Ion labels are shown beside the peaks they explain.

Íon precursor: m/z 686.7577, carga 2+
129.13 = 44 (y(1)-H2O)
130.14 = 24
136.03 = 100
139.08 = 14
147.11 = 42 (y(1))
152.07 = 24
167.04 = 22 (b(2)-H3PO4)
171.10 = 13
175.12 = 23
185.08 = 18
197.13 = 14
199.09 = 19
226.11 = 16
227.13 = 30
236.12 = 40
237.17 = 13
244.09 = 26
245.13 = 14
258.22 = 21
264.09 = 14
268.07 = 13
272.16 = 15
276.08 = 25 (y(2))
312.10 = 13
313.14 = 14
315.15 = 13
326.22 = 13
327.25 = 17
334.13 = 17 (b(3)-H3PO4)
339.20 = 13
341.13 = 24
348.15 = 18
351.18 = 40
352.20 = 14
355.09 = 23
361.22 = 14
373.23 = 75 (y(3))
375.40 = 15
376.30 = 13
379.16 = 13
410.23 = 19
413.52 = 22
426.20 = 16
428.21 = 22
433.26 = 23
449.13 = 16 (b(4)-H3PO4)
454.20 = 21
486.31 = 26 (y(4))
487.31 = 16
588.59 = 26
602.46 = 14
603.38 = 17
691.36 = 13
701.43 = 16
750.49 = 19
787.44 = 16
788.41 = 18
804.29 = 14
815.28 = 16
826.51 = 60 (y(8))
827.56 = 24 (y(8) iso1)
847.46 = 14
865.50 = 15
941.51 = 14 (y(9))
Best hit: S[Phospho]PS[Phospho]DPGGELPEK
Match confidence: 99%
Monoisotopic mass: 1371.4997 Da | Error: +0.9 ppm | Matched intensity: 26% | Protein match: Calmodulin-regulated spectrin-associated protein 1 (Camsap1, A2AHC3) | Protein's organism: Mus musculus | Neutral mass: 1371.501 Da | Residues the ladder does not order: S1-S3, P5-E8

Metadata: Species sampled: Mus musculus. The instrument in this experiment was Orbitrap Fusion Lumos. The fragment scans are low resolution (about ±0.5 m/z).